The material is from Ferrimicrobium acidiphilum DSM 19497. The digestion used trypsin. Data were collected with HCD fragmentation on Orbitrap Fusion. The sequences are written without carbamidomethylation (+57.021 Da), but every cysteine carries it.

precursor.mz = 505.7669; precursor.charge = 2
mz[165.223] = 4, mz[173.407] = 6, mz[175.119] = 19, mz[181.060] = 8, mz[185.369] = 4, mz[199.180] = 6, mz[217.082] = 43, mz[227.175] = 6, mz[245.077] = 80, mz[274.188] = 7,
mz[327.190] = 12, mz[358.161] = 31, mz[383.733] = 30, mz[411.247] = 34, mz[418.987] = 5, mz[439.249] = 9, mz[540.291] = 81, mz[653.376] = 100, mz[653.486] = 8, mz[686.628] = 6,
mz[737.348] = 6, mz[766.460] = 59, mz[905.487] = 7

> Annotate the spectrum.
175.119: y_1+, 199.180: int. LL-CO, 217.082: a_2+, 227.175: int. LL, 245.077: b_2+, 274.188: y_2+, 327.190: y_5++, 358.161: b_3+, 383.733: y_6++, 411.247: y_3+, 439.249: y_7-H2O++, 540.291: y_4+, 653.376: y_5+, 737.348: b_6+, 766.460: y_6+

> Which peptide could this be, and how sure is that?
{"DQ[+0.9840]LLEHVR": "98%"}

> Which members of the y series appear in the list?
y1, y2, y3, y4, y5 and y6.